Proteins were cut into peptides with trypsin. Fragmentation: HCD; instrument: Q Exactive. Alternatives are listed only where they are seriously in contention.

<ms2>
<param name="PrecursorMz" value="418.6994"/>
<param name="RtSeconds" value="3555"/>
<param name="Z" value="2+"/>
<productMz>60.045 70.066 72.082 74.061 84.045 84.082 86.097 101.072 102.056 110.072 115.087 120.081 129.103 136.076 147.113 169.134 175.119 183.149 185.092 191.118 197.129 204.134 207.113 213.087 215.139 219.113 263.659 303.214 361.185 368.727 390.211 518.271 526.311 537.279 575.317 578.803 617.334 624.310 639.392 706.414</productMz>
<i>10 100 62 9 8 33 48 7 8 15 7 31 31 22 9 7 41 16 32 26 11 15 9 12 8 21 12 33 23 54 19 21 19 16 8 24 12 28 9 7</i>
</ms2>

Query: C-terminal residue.
Arginine (R).

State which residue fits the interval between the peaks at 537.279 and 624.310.
For a gap of 87.031, the match is serine (S), with residue mass 87.032.

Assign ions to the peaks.
70.066: imm(P); 175.119: y1; 185.092: a2; 120.081: imm(F); 624.310: y5; 361.185: y6²⁺; 390.211: y3; 537.279: y4; 213.087: b2; 60.045: imm(S); 84.045: imm(Q-NH3); 101.072: imm(Q)

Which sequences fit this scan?
DPSFSQR
Certainty: 98%
Close rivals: n/a

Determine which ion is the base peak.
The identity of the m/z 70.066 peak is imm(P): the immonium ion of proline.

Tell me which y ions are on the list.
y1, y3, y4, y5 and y6.

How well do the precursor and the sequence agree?
Calculated m/z 418.6985 implies an error of +2.2 ppm.